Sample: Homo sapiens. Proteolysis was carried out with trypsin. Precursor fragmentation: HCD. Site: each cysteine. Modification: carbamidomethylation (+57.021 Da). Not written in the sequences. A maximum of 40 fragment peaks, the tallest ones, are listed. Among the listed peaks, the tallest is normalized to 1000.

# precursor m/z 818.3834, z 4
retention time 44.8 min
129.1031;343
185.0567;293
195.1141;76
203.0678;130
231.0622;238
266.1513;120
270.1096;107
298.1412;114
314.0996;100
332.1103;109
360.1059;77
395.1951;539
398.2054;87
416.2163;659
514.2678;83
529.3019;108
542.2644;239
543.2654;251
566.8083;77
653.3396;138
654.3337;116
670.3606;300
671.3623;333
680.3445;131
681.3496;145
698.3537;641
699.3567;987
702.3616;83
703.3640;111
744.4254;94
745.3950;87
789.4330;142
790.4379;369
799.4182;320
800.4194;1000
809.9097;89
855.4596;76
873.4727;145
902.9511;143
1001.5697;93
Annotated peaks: 416.22 -> y4, 129.10 -> y1-H2O, 231.06 -> b2, 873.47 -> y8, 902.95 -> y15^2+, 203.07 -> a2, 332.11 -> b3, 529.30 -> y5, 270.11 -> int. PGD, 314.10 -> b3-H2O, 744.43 -> y7, 1001.57 -> y9, 809.91 -> y14^2+, 398.21 -> y4-H2O, 360.11 -> int. DDE, 566.81 -> y10^2+, 855.46 -> y8-H2O
First choice: DDTDDEIAKYDGKWEVEEMKESKLPGDK, probability 90%
Modifications: none
Chemical formula: C140H216N34O54S
Theoretical neutral mass: 3269.4922 Da
Bond coverage: 10 of 27
Source protein: Calnexin (CANX, P27824)
Location: 91-118
Neutral mass: 3269.504 Da
Order not fixed by the main ion series: D4-K13, E15-E18, S22-K23, P25-K28